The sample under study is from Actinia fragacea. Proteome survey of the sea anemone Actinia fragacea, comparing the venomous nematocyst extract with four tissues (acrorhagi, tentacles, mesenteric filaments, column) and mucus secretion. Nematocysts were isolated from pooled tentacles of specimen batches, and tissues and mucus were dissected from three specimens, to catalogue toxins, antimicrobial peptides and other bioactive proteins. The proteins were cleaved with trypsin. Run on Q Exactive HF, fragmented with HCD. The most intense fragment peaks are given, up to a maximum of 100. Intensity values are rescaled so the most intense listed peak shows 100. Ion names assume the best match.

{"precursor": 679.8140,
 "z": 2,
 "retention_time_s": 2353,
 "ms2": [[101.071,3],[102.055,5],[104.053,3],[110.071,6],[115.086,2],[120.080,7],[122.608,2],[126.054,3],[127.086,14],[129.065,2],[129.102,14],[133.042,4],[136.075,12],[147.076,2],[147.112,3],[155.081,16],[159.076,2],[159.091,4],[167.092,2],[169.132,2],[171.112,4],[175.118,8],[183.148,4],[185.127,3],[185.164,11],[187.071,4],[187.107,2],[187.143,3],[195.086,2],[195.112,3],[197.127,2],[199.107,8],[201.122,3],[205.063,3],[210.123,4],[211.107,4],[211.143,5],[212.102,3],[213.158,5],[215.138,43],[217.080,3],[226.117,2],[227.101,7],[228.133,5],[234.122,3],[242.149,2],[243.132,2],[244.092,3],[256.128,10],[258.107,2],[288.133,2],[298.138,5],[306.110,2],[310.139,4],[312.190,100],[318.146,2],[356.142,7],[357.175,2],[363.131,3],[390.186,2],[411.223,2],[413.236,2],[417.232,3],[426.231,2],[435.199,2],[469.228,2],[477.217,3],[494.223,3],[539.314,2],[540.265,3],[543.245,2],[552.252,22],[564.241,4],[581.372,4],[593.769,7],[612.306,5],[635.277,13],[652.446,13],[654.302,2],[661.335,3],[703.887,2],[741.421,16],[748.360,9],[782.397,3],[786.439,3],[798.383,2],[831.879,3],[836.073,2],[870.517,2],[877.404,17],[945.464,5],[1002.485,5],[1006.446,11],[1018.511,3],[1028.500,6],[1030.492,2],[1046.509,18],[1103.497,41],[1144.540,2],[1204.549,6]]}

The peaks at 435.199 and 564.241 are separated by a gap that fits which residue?
They sit 129.042 apart, and that matches glutamate (E) (residue mass 129.043).

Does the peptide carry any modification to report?
No, nothing to report.

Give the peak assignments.
immonium E (102.055), immonium M (104.053), a2 (127.086), b2 (155.081), y1 (175.118), a3 (228.133), b3 (256.128), int. PEE (356.142), y3 (435.199), int. PEEI (469.228), int. PEEIA (540.265), y9-H2O^2 (543.245), y9^2 (552.252), y4 (564.241), y10-H2O^2 (593.769), y5 (635.277), y6 (748.360), y7 (877.404), y8 (1006.446), y9 (1103.497), y10 (1204.549)

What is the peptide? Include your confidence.
GPTPEEIAEMER [99%]

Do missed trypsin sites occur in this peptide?
None present.

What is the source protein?
Adenylate kinase 7-like (LOC116302742, A0A6P8IMA0, Actinia tenebrosa), residues 595 to 606.

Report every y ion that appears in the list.
y1, y3, y4, y5, y6, y7, y8, y9 and y10.

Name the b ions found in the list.
b2 and b3.